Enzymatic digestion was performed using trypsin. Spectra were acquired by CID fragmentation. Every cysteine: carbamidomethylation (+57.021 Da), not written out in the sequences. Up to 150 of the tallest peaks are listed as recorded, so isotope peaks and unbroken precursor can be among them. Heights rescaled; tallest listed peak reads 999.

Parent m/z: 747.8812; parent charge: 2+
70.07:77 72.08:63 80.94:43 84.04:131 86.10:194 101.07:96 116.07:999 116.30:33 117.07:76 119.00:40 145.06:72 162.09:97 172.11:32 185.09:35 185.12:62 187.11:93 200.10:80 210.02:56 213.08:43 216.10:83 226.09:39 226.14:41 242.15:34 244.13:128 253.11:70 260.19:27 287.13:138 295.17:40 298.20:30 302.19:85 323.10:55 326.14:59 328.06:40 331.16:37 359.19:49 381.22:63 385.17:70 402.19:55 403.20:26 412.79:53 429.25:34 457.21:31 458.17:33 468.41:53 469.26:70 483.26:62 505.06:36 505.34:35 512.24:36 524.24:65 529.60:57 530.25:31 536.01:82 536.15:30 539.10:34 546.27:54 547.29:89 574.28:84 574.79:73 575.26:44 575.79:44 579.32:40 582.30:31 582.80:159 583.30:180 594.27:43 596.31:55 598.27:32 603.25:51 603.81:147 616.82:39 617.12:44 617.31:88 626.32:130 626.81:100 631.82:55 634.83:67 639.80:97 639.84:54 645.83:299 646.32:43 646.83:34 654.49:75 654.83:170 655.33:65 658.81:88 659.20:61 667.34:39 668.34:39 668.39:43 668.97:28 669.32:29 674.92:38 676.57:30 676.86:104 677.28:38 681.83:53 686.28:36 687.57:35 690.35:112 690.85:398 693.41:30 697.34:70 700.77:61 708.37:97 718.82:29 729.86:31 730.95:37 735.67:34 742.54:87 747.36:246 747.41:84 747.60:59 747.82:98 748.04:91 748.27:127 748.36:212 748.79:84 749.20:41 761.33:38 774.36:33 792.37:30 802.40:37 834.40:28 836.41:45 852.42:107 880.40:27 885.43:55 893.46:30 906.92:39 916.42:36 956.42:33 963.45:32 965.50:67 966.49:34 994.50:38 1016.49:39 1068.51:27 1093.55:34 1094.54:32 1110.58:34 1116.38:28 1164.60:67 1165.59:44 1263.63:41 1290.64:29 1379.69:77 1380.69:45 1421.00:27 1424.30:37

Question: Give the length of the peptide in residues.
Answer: 16 residues long.

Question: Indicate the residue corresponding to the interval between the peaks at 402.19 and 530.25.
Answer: The distance between the peaks is 128.06, which fits the residue mass of glutamine (Q), 128.06.

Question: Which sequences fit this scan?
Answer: AISHGIESGIQASGAP, secure

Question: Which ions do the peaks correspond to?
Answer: Imm-P 70.07, Imm-E-H2O 84.04, Imm-L/I 86.10, Imm-Q 101.07, y1 116.07, y1+i 117.07, int QA-CO 172.11, b2 185.12, y2 187.11, int QA 200.10, int ASG 216.10, y3 244.13, y4 331.16, y5 402.19, b10²⁺ 483.26, y6-H2O 512.24, y6 530.25, b11²⁺ 547.29, b12-NH3²⁺ 574.28, b6 579.32, b12²⁺ 582.80, b12²⁺+i 583.30, b13-H2O²⁺ 617.31, b13²⁺ 626.32, b14-H2O²⁺ 645.83, b14²⁺ 654.83, b14²⁺+i 655.33, b15-NH3²⁺ 681.83, b15²⁺ 690.35, b7 708.37, b9-H2O 834.40, b9 852.42, y10 916.42, b10 965.50, y12-H2O 1068.51, b11 1093.55, b12 1164.60, b14-H2O 1290.64, b15 1379.69, b15+i 1380.69

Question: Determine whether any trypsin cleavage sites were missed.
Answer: None present.

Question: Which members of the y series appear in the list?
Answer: y1, y2, y3, y4, y5, y6 and y10.